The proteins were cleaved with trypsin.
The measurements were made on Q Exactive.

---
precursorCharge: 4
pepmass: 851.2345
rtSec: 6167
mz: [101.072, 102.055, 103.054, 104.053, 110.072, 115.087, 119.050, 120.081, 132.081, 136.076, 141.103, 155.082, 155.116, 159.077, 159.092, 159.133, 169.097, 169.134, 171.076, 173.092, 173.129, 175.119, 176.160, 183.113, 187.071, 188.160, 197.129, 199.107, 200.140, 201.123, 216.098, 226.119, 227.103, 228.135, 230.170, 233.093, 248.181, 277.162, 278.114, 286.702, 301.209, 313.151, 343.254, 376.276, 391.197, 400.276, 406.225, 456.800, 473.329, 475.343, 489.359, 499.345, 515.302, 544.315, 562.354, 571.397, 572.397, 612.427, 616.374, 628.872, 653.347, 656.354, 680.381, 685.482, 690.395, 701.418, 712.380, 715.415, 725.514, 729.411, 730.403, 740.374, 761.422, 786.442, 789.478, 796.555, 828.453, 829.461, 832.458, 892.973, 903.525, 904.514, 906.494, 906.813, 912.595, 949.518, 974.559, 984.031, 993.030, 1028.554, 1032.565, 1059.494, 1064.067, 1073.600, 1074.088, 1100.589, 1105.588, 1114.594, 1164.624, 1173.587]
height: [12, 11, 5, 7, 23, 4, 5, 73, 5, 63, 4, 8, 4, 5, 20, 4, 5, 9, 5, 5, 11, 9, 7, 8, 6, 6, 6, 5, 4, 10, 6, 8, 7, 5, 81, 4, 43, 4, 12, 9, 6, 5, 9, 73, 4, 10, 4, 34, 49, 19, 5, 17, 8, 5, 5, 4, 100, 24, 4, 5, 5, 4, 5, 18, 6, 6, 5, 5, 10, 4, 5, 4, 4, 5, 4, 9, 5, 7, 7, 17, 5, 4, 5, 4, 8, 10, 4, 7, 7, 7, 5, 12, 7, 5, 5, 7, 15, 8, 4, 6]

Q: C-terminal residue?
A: Lysine (K)

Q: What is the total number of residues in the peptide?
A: Residue count: 27.

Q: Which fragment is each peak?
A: {"101.072": "immonium Q", "102.055": "immonium E", "104.053": "immonium M", "136.076": "immonium Y", "230.170": "whole tag", "286.702": "y3²⁺", "301.209": "b1", "376.276": "y1", "391.197": "int YNL", "400.276": "b2", "475.343": "y2", "515.302": "b3", "572.397": "y3", "685.482": "y4", "712.380": "b5-H2O", "828.453": "b13²⁺", "829.461": "b6", "892.973": "b14²⁺", "949.518": "b15²⁺", "984.031": "b16-H2O²⁺", "993.030": "b16²⁺", "1028.554": "b17²⁺", "1064.067": "b18²⁺", "1105.588": "b19-H2O²⁺", "1114.594": "b19²⁺"}

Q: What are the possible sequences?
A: [TMT6plex]-AVDQSVLLM[Oxidation]RPEAELSAATVYNLLPVK[TMT6plex] (0.99)

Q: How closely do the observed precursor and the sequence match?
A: The calculated m/z comes out at 851.2334, for an error of +1.3 ppm.

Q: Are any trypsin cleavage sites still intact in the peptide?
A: No site was missed.

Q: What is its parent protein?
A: Alpha-2-macroglobulin (A2M, Q7SIH1), residues 599 to 625.

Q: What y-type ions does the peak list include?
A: y1, y2, y3 and y4.